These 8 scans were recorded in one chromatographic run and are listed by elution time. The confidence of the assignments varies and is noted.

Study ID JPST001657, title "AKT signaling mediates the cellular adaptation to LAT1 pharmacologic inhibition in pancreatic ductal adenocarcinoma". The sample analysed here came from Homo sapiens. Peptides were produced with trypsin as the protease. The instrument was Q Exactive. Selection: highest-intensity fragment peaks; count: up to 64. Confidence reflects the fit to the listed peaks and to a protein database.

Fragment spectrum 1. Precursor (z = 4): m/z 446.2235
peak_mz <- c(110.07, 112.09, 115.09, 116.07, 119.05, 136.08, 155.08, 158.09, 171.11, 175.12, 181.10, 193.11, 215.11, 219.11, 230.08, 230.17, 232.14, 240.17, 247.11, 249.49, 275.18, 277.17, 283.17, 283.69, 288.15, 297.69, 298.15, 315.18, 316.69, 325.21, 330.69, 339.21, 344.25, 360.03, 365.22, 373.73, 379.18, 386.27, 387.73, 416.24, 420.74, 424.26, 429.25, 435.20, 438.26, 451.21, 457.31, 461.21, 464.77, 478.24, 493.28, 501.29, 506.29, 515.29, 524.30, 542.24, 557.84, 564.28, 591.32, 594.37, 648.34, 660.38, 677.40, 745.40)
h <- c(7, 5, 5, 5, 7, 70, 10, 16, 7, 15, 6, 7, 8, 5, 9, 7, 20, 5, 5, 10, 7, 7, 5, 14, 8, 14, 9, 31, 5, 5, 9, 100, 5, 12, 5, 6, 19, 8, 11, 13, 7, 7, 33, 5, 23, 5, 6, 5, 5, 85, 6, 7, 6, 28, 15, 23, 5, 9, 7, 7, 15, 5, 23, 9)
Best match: [TMT6plex]-RAHT[Phospho]PTPGIYM[Oxidation]GR (99%)
Mods: a TMT 6/10/11-plex tag on the N-terminus, phosphorylation on T4 and oxidation on M11; Chemical formula: C71[13C]4H122N22[15N]O23PS; Bonds covered: 8 of 12; Observed mass: 1780.865 Da; Order not fixed by the main ion series: T4-G8
Marked peaks: 110.07 Imm-H | 112.09 Imm-R-NH3 | 136.08 Imm-Y | 155.08 int. PG | 158.09 y(1)-NH3 | 171.11 int. GI | 175.12 y(1) | 215.11 y(2)-NH3 | 230.17 tag ion | 232.14 y(2) | 297.69 b(3)^2 | 315.18 y(3)-CH4SO | 339.21 b(4)-H3PO4^2 | 379.18 y(3) | 386.27 b(1) | 387.73 b(5)-H3PO4^2 | 438.26 b(6)-H3PO4^2 | 457.31 b(2) | 478.24 b(6)-H2O^2 | 515.29 b(8)-H3PO4^2 | 542.24 y(4) | 564.28 b(8)^2 | 591.32 y(5)-CH4SO | 594.37 b(3) | 648.34 y(6)-CH4SO | 677.40 b(4)-H3PO4 | 745.40 y(7)-CH4SO

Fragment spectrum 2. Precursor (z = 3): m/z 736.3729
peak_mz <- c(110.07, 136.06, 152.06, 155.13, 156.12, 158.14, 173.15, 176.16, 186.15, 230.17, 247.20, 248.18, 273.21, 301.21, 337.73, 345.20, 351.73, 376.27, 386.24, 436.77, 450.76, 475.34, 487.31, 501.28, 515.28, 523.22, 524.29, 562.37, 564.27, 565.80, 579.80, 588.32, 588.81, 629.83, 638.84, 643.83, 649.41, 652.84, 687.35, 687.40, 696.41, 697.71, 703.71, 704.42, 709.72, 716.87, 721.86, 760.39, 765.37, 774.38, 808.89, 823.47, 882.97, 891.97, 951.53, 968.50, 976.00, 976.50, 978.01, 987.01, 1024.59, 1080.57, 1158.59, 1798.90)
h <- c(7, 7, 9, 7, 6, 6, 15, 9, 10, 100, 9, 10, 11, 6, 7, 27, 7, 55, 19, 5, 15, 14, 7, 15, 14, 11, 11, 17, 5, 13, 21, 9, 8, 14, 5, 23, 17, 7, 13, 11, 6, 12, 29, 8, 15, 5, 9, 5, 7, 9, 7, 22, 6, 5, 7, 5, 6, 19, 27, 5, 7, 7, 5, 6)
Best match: [TMT6plex]-DK[TMT6plex]S[Phospho]EEEQSSSSVK[TMT6plex] (99%)
Mods: a TMT 6/10/11-plex tag on the N-terminus, a TMT 6/10/11-plex tag on K2, phosphorylation on S3 and a TMT 6/10/11-plex tag on K13; Chemical formula: C80[13C]12H155N19[15N]3O37P; Bonds covered: 9 of 12; Observed mass: 2206.097 Da; Cleavage: one end was not made by the enzyme; Order not fixed by the main ion series: S3-E5
Marked peaks: 230.17 tag ion | 345.20 b(1) | 351.73 b(2)^2 | 376.27 y(1) | 386.24 b(3)-H3PO4^2 | 450.76 b(4)-H3PO4^2 | 475.34 y(2) | 515.28 b(5)-H3PO4^2 | 562.37 y(3) | 564.27 b(5)^2 | 579.80 b(6)-H3PO4^2 | 643.83 b(7)-H3PO4^2 | 649.41 y(4) | 687.35 b(8)-H3PO4^2 | 703.71 parent-H3PO4^3 | 774.38 b(10)-H3PO4^2 | 823.47 y(6) | 882.97 y(12)-H3PO4^2 | 951.53 y(7) | 1080.57 y(8) | 1158.59 b(6)-H3PO4

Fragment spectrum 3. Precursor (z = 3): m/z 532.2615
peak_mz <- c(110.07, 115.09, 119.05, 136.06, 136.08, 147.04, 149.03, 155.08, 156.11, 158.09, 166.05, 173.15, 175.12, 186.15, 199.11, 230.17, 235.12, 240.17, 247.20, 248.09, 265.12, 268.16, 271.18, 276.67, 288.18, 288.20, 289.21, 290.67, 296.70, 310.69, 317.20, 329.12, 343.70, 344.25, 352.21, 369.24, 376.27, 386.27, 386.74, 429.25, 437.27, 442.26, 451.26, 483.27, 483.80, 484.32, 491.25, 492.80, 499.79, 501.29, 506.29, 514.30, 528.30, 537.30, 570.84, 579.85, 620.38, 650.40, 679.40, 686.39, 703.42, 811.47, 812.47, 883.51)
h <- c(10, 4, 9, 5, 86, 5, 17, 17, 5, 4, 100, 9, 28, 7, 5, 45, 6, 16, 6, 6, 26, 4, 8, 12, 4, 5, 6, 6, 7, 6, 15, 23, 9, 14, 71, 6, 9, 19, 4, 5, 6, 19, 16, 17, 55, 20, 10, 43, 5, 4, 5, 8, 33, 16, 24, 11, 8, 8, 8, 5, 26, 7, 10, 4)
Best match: unassigned
Observed mass: 1593.763 Da

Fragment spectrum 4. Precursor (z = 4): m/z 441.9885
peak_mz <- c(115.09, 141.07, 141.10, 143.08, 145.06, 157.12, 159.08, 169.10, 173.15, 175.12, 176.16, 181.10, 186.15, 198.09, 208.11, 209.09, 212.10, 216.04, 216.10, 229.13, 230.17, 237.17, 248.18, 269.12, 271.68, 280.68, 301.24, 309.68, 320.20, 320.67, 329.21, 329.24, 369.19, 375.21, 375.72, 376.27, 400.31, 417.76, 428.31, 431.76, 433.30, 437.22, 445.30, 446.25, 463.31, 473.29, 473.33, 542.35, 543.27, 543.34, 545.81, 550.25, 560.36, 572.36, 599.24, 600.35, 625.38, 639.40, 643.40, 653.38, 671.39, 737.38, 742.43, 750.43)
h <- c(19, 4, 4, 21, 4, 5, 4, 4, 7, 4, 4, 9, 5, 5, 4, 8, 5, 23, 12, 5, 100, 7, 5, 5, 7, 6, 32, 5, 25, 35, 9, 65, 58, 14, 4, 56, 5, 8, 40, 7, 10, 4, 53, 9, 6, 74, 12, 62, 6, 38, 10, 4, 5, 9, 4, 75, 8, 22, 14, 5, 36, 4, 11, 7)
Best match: [TMT6plex]-VVN[Deamidated]GAAASQPPS[Phospho]K[TMT6plex] (80%)
Observed mass: 1763.925 Da
Marked peaks: 115.09 int. AA-CO | 141.07 int. AS-H2O | 143.08 int. AA | 159.08 int. AS | 198.09 int. SQ-H2O | 216.10 int. SQ | 230.17 tag ion | 271.68 y(3)-H3PO4^2 | 301.24 a(1) | 320.20 y(4)-H3PO4^2 | 320.67 y(3)^2 | 329.24 b(1) | 369.19 y(4)^2 | 376.27 y(1) | 400.31 a(2) | 428.31 b(2) | 445.30 y(2)-H3PO4 | 542.35 y(3)-H3PO4 | 543.27 y(2) | 543.34 b(3) | 572.36 a(4) | 600.35 b(4) | 639.40 y(4)-H3PO4 | 643.40 a(5) | 653.38 b(5)-H2O | 671.39 b(5) | 737.38 y(4) | 742.43 b(6)

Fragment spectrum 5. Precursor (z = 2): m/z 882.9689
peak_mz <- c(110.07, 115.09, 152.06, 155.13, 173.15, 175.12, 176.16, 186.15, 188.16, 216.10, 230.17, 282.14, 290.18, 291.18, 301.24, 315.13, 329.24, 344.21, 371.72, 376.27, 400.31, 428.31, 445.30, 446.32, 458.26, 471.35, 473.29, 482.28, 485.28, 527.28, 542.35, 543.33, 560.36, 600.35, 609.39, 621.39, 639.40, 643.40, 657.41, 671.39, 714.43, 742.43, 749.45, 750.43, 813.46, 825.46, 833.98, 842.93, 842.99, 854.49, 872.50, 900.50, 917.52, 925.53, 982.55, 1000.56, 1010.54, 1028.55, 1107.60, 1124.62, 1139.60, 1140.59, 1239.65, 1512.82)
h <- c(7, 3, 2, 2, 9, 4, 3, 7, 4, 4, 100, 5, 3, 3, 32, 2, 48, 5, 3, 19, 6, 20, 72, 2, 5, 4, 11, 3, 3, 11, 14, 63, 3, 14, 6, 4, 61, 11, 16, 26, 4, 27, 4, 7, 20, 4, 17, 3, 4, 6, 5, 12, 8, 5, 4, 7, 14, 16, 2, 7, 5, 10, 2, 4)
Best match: [TMT6plex]-VVN[Deamidated]GAAASQPPS[Phospho]K[TMT6plex] (90%)
Mods: a TMT 6/10/11-plex tag on the N-terminus, deamidation on N3, phosphorylation on S12 and a TMT 6/10/11-plex tag on K13; Chemical formula: C68[13C]8H128N17[15N]2O26P; Bonds covered: 10 of 12; Observed mass: 1763.923 Da; Order not fixed by the main ion series: P10-S12
Marked peaks: 216.10 int. SQ | 230.17 tag ion | 301.24 a(1) | 315.13 int. N[Deamidated]GAA | 329.24 b(1) | 376.27 y(1) | 400.31 a(2) | 428.31 b(2) | 445.30 y(2)-H3PO4 | 542.35 y(3)-H3PO4 | 543.33 b(3) | 600.35 b(4) | 639.40 y(4)-H3PO4 | 643.40 a(5) | 671.39 b(5) | 714.43 a(6) | 742.43 b(6) | 813.46 b(7) | 833.98 parent-H3PO4^2 | 854.49 y(6)-H3PO4 | 872.50 a(8) | 900.50 b(8) | 925.53 y(7)-H3PO4 | 1000.56 a(9) | 1010.54 b(9)-H2O | 1028.55 b(9) | 1107.60 b(10)-H2O | 1124.62 y(10)-H3PO4 | 1239.65 y(11)-H3PO4

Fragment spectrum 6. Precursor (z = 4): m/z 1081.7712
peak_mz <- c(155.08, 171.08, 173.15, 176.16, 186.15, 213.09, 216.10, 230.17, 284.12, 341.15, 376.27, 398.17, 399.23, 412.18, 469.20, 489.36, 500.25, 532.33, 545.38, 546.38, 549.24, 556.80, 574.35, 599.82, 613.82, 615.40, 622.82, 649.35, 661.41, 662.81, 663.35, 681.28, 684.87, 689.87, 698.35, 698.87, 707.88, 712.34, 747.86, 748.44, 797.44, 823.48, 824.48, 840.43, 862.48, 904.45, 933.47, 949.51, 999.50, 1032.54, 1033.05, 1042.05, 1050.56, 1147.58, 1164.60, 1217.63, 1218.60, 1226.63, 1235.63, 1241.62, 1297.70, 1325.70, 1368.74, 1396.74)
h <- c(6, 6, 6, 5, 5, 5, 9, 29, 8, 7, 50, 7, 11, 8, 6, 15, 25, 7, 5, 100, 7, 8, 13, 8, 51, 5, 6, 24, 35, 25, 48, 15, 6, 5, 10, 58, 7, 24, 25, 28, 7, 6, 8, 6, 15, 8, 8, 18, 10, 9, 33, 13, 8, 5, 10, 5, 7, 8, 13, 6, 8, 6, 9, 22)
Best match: [TMT6plex]-STRPGS[Phospho]SDINVAPGEQGPDQEETNTLVANTSNSN[Deamidated]GLK[TMT6plex] (90%)
Mods: a TMT 6/10/11-plex tag on the N-terminus, phosphorylation on S6, deamidation on N34 and a TMT 6/10/11-plex tag on K37; Chemical formula: C169[13C]8H290N49[15N]2O72P; Bonds covered: 15 of 36; Observed mass: 4323.056 Da; Order not fixed by the main ion series: S1-R3, P4-D8, I9-N10, P13-V27
Marked peaks: 155.08 int. PG | 213.09 int. PD | 216.10 int. TN | 230.17 tag ion | 284.12 int. PGE | 341.15 int. PDQ | 376.27 y(1) | 398.17 int. QGPD | 399.23 b(6)-H3PO4^2 | 412.18 int. PGEQ | 469.20 int. PGEQG | 489.36 y(2) | 500.25 b(8)-H3PO4^2 | 546.38 y(3) | 549.24 b(8)^2 | 556.80 b(9)-H3PO4^2 | 574.35 b(3) | 613.82 b(10)-H3PO4^2 | 661.41 y(4) | 662.81 b(10)^2 | 663.35 b(11)-H3PO4^2 | 698.87 b(12)-H3PO4^2 | 712.34 b(11)^2 | 747.86 b(12)^2 | 748.44 y(5) | 797.44 b(6)-H3PO4 | 840.43 b(15)-H3PO4^2 | 862.48 y(6) | 904.45 b(16)-H3PO4^2 | 949.51 y(7) | 999.50 b(8)-H3PO4 | 1032.54 y(8)-H2O | 1050.56 y(8) | 1147.58 y(9)-NH3 | 1164.60 y(9) | 1217.63 y(10)-H2O | 1218.60 y(10)-NH3 | 1226.63 b(10)-H3PO4 | 1235.63 y(10) | 1325.70 b(11)-H3PO4 | 1396.74 b(12)-H3PO4

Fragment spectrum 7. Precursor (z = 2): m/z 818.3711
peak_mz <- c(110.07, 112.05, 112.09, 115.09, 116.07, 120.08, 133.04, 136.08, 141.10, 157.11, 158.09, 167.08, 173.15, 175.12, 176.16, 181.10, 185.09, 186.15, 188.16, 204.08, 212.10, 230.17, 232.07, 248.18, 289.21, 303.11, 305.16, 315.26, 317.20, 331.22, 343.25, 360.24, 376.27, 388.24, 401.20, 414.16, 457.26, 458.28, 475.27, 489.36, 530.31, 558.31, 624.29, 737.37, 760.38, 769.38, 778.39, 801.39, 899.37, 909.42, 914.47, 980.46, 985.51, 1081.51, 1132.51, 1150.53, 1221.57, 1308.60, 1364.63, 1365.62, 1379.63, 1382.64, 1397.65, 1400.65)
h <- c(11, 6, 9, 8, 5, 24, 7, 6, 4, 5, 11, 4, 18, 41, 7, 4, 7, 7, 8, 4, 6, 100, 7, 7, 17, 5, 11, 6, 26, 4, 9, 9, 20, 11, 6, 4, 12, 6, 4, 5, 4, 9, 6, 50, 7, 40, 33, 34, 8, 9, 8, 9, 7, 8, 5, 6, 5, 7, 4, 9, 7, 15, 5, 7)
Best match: [TMT6plex]-SAS[Phospho]TAGDIAC[Carbamidomethyl]AFR (70%); else [TMT6plex]-SAST[Phospho]AGDIAC[Carbamidomethyl]AFR (25%)
Same sequence; the site is what is uncertain.
Observed mass: 1634.728 Da
Marked peaks, assuming the first: 112.09 Imm-R-NH3 | 120.08 Imm-F | 133.04 Imm-C(cam) | 157.11 y(1)-H2O | 158.09 y(1)-NH3 | 175.12 y(1) | 204.08 int. AC[Carbamidomethyl]-CO | 230.17 tag ion | 232.07 int. AC[Carbamidomethyl] | 289.21 a(1) | 303.11 int. AC[Carbamidomethyl]A | 305.16 y(2)-NH3 | 317.20 b(1) | 360.24 a(2) | 388.24 b(2) | 457.26 b(3)-H3PO4 | 558.31 b(4)-H3PO4 | 624.29 y(5) | 737.37 y(6) | 769.38 parent-H3PO4^2 | 801.39 b(7)-H3PO4 | 899.37 b(7) | 909.42 y(8) | 914.47 b(8)-H3PO4 | 980.46 y(9) | 985.51 b(9)-H3PO4 | 1081.51 y(10) | 1150.53 y(11)-H3PO4 | 1221.57 y(12)-H3PO4

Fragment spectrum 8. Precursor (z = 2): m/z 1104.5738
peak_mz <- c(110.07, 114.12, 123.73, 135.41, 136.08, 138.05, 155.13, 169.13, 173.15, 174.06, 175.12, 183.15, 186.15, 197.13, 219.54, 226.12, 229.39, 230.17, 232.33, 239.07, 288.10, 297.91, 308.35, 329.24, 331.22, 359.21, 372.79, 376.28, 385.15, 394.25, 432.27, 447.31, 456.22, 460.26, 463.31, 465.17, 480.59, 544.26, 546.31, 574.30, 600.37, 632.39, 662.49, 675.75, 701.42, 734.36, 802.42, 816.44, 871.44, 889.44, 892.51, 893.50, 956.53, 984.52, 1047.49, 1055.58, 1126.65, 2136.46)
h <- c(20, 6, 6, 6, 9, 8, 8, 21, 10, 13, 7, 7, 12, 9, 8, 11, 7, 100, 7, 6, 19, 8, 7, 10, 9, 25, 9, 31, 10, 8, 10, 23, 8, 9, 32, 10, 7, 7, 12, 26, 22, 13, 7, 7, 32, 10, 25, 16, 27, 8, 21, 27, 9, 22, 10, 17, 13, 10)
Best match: [TMT6plex]-ETNLDS[Phospho]LPLVDTHSK[TMT6plex] selected as M+1 (99%)
Mods: a TMT 6/10/11-plex tag on the N-terminus, phosphorylation on S6 and a TMT 6/10/11-plex tag on K15; Chemical formula: C87[13C]8H158N21[15N]2O34P; Bonds covered: 9 of 14; Observed mass: 2207.133 Da (M+1 peak); Order not fixed by the main ion series: L4-D5, S6-V10
Marked peaks: 110.07 Imm-H | 230.17 tag ion | 331.22 a(1) | 359.21 b(1) | 376.28 y(1) | 432.27 a(2) | 460.26 b(2) | 463.31 y(2) | 546.31 a(3) | 574.30 b(3) | 600.37 y(3) | 701.42 y(4) | 802.42 b(5) | 816.44 y(5) | 871.44 b(6)-H3PO4 | 984.52 b(7)-H3PO4